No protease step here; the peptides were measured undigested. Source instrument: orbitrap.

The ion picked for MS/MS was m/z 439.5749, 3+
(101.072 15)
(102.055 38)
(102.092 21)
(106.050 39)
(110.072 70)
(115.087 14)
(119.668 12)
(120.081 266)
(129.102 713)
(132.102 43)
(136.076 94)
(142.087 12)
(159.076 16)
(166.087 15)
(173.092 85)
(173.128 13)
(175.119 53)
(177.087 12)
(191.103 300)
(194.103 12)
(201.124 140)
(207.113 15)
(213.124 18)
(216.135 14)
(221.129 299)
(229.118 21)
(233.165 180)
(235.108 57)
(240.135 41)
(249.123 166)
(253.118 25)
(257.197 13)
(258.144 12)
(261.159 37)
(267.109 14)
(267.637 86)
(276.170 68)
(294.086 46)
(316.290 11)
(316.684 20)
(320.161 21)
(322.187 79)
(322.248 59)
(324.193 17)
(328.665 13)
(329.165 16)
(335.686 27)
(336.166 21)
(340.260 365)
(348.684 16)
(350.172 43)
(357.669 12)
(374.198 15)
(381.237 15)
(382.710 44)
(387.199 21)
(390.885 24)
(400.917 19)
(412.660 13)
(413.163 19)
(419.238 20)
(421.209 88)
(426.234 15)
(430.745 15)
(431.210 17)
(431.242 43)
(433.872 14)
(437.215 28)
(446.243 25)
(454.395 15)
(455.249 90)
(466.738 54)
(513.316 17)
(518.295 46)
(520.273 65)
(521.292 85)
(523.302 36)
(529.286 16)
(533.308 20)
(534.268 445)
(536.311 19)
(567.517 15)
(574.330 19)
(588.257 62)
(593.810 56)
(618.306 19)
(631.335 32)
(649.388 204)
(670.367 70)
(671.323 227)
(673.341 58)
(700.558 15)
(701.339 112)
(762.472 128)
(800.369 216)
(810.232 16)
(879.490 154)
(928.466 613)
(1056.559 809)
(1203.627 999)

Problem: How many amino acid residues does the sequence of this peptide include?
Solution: It has 10 residues.

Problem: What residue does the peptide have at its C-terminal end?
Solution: That is phenylalanine (F).

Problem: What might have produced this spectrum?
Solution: IFKKEHPDRF
Assignment confidence: 99%
Other possibilities: none

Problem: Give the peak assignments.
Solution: 102.055 immonium E; 110.072 immonium H; 120.081 immonium F; 166.087 y1; 233.165 a2; 240.135 int. KE-H2O; 257.197 int. KK; 258.144 int. KE; 261.159 b2; 267.109 int. EH; 267.637 y4 2+; 276.170 int. FK; 322.187 y2; 336.166 y5 2+; 437.215 y3; 520.273 y8-NH3 2+; 523.302 int. KKEH; 533.308 int. FKKE; 534.268 y4; 593.810 y9-NH3 2+; 671.323 y5; 800.369 y6; 928.466 y7; 1056.559 y8; 1203.627 y9

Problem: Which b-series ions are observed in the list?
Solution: b2.

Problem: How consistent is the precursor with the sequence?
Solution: The theoretical m/z is 439.5752, which gives an error of -0.6 ppm.

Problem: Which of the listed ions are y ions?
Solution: y1, y2, y3, y4, y5, y6, y7, y8 and y9.

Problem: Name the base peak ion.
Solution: At m/z 1203.627 the ion is y9, which denotes the last 9 residues (FKKEHPDRF), charge 1+.